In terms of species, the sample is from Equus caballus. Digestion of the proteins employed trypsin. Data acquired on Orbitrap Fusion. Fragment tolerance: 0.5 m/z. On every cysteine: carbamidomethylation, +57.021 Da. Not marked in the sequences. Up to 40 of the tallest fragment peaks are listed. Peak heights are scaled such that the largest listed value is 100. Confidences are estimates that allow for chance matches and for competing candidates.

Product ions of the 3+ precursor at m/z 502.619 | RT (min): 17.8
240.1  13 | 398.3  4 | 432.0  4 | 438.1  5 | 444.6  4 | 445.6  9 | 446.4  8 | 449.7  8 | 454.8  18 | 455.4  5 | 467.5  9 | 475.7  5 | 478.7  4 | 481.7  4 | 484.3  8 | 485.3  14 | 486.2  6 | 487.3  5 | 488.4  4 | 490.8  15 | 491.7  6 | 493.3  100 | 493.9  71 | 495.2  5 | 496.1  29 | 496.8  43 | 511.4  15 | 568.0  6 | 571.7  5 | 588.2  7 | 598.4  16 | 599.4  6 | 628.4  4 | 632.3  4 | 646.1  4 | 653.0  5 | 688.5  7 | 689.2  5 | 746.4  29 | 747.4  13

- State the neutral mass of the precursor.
  1504.835 Da, the result of (m/z minus 1.00728) times 3.

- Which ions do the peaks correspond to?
  485.3 [y4], 598.4 [y5], 398.3 [b7^2+], 454.8 [b8^2+], 511.4 [b9^2+], 568.0 [b10^2+], 496.8 [prec-H2O^3+], 486.2 [y4 isotope], 599.4 [y5 isotope]

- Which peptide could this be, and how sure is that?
  RPNEPNSILLQPK
Assignment confidence: 0.98

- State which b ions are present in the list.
  b7, b8, b9 and b10.

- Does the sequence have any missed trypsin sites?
  The peptide contains none.